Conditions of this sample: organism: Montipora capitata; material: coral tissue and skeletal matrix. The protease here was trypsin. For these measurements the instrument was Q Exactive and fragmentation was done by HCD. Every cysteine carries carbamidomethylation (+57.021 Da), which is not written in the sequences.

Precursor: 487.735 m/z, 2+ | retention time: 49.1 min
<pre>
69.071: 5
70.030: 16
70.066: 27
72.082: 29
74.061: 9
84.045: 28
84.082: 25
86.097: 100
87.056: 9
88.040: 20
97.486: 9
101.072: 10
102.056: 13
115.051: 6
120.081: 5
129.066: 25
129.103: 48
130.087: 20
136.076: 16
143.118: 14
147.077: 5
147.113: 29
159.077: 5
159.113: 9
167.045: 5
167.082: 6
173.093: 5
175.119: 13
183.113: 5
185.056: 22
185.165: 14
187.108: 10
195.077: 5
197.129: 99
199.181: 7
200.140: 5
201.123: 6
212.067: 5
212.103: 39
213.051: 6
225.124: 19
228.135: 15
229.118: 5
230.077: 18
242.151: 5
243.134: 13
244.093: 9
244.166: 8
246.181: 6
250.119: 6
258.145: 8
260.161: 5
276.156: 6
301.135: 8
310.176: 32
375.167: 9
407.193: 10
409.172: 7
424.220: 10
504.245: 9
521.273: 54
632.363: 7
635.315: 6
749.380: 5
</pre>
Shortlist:
#1 (-17.03)-QIDNPNYK - 0.99
Chemical formula: C43H63N11O15; Calculated monoisotopic mass: 973.4505 Da; Intensity explained: 64%; Residues whose order the peaks leave open: Q1-I2
Peaks accounted for: immonium P at 70.066; a1+ at 84.045; immonium K-NH3 at 84.082; immonium L/I at 86.097; immonium N at 87.056; immonium D at 88.040; immonium Q at 101.072; y1-H2O+ at 129.103; y1-NH3+ at 130.087; immonium Y at 136.076; y1+ at 147.113; a2+ at 197.129; int. ID-CO at 201.123; int. NP at 212.103; b2+ at 225.124; int. ID at 229.118; int. DN at 230.077; y2+ at 310.176; int. PNY at 375.167; y3-NH3+ at 407.193; y3+ at 424.220; y4-NH3+ at 504.245; y4+ at 521.273; y5+ at 635.315